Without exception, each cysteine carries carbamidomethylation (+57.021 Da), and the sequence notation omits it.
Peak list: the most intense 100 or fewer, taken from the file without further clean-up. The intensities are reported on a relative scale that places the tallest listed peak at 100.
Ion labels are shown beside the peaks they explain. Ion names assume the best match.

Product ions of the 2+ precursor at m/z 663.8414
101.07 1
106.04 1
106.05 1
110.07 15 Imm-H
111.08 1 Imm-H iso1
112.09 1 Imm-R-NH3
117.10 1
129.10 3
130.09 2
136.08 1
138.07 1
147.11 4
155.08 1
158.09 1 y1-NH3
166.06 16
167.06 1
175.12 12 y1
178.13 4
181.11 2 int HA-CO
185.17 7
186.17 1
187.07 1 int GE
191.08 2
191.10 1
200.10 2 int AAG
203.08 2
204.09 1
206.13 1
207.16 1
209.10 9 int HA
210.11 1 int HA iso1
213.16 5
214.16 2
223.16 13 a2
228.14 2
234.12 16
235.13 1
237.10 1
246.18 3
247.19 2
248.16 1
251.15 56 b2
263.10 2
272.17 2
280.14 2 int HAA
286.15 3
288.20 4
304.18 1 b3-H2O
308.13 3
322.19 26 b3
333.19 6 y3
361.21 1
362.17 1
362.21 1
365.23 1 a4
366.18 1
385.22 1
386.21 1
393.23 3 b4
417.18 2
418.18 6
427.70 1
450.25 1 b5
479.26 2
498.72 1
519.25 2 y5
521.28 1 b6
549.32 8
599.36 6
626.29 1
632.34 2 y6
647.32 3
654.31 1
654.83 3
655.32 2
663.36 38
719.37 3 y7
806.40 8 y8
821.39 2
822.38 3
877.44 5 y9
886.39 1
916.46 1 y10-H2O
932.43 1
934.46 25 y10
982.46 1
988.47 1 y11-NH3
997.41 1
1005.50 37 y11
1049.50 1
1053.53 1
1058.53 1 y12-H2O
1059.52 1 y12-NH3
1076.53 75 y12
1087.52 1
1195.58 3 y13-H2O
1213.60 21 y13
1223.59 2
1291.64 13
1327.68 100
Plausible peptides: {"LHAAGASSLGEGTR": "high, 99%"}
PTMs: none
Share of listed intensity explained: 53%
Cleavages seen: 11 of 13
From protein: Preprotein translocase subunit SecA (SRIMR7_19080, A0ABY3Z1X5)
Taxon: Streptomyces rimosus

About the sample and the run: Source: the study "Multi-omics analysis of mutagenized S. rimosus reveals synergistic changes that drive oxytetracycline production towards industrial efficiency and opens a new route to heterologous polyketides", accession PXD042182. Origin (species): Streptomyces rimosus subsp. rimosus. Experimental condition: material: cells. Digestion was done with trypsin. Measurements were performed with Q Exactive HF as the instrument. Where isotope peaks gave a fragment's charge, it was converted to its singly charged m/z.